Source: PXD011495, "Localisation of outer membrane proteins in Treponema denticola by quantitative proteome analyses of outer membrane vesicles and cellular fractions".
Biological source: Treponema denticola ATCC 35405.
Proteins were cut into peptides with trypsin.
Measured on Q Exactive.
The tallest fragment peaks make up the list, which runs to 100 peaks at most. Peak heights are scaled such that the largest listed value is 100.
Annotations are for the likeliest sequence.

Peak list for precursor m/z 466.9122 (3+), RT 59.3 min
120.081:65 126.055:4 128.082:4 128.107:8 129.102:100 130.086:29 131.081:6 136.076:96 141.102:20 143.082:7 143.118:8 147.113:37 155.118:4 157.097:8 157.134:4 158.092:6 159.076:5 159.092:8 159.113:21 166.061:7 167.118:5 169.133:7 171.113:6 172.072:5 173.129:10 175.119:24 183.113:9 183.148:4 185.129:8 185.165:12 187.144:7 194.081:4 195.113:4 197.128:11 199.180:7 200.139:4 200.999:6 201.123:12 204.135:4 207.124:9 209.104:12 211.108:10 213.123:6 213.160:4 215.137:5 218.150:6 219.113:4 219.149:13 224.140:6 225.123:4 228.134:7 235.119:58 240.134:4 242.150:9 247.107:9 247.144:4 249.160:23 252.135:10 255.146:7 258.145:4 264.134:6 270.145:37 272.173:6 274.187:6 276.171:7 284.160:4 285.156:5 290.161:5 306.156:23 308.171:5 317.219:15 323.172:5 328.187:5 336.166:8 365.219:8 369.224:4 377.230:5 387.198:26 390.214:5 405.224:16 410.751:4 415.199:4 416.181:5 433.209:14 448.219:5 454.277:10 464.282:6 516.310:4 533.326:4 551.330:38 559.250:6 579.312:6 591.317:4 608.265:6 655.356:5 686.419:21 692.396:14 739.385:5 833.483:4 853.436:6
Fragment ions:
147.113	y1 +K
317.219	y3 +AV
159.113	y3(2+)
454.277	y4 +H
551.330	y5 +P
276.171	y5(2+)
739.385	y7 +GM
853.436	y8 +N
270.145	b2 +[Acetyl]-VQ
433.209	b3 +Y
129.102	y1-H2O
130.086	y1-NH3
252.135	b2-H2O
415.199	b3-H2O
416.181	b3-NH3
242.150	a2
285.156	internal-LNG
306.156	internal-PHA
308.171	internal-HAV
405.224	internal-PHAV
448.219	internal-YLNG
136.076	imm. Y
Assignment: [Acetyl]-VQYLNGMPHAVK
Match confidence: strong, 85%
Formula: C63H99N17O17S | Calculated mass: 1397.7126 Da | Mass error: +1.6 ppm | Intensity explained: 42% | From protein: Flagellar filament outer layer protein FlaA, putative (TDE_1408, Q73MU9) | Precursor neutral mass: 1397.715 Da | Order taken from the database: V1-Q2, G6-M7, A10-V11